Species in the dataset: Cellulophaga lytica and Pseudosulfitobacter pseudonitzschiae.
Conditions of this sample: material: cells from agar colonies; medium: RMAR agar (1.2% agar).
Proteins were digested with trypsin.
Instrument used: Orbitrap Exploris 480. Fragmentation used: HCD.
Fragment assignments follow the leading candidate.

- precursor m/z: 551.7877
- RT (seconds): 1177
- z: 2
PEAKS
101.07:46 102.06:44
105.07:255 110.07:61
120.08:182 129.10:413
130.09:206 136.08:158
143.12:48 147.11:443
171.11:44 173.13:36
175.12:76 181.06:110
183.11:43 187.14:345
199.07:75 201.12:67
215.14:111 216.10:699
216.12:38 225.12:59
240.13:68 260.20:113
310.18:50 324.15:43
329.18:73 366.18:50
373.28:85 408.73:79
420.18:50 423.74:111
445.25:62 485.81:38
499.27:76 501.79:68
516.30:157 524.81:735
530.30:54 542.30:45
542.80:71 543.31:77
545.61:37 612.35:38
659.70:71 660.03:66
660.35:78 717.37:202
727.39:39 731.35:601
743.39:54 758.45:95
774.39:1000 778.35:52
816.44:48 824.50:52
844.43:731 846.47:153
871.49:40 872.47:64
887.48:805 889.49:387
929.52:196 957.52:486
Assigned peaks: y8 (774.39), y9 (887.48), b2 (216.10), y7 (717.37), y4 (516.30), y6 (660.35), y4-NH3 (499.27), y1 (175.12), b2-NH3 (199.07), b3 (329.18), immonium Q (101.07)
Candidates: {"SQLGGGSPMIR": "99%"}
Modifications: none; Theoretical neutral mass: 1101.5601 Da; Protein: TonB-dependent receptor (Celly_1068, F0REU2); Position in protein: 150-160; Protein's organism: Cellulophaga lytica
Probably mixed in: TLMGRGDIIK, 2+, precursor 552.32. Ions: y1 (147.11), b2 (215.14), y2 (260.20), y3 (373.28), b7 (731.35), y7 (758.45), b8 (844.43), y8 (889.49), b9 (957.52)